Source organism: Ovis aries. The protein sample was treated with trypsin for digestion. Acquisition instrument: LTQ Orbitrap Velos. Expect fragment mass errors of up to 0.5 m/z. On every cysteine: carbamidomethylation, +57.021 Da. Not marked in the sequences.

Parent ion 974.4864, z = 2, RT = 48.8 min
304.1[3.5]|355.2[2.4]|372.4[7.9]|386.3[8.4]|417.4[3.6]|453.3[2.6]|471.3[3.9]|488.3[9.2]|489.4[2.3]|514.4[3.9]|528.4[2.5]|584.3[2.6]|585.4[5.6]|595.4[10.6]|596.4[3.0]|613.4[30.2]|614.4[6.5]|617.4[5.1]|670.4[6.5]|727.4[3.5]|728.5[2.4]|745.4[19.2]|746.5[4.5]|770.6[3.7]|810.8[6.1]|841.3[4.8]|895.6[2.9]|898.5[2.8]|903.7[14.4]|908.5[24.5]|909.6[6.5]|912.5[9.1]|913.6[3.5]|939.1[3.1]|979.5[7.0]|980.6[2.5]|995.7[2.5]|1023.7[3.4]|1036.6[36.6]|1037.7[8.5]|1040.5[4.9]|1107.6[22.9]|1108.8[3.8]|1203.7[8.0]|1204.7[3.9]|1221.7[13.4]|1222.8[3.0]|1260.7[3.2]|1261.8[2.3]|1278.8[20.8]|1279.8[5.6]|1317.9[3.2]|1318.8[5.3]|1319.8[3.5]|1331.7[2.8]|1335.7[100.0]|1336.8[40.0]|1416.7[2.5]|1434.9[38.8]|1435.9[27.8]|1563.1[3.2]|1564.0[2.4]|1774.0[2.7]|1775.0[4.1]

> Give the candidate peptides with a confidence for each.
AAWGKVGGNAGAYGAEALER (0.99)

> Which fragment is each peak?
y2 = 304.1 | b4 = 386.3 | y3 = 417.4 | y4-NH3 = 471.3 | y4 = 488.3 | y4 isotope = 489.4 | b5 = 514.4 | a6 = 585.4 | b6-H2O = 595.4 | b6 = 613.4 | b6 isotope = 614.4 | y5 = 617.4 | y7 = 745.4 | y7 isotope = 746.5 | b10-NH3 = 895.6 | y18++ = 903.7 | y8 = 908.5 | y8 isotope = 909.6 | b10 = 912.5 | b10 isotope = 913.6 | y19++ = 939.1 | y9 = 979.5 | y9 isotope = 980.6 | b12-NH3 = 1023.7 | y10 = 1036.6 | y10 isotope = 1037.7 | b12 = 1040.5 | y11 = 1107.6 | y11 isotope = 1108.8 | y12 = 1221.7 | y12 isotope = 1222.8 | y13 = 1278.8 | y13 isotope = 1279.8 | b15 = 1331.7 | y14 = 1335.7 | y14 isotope = 1336.8 | y15-H2O = 1416.7 | y15 = 1434.9 | y15 isotope = 1435.9 | b19 = 1774.0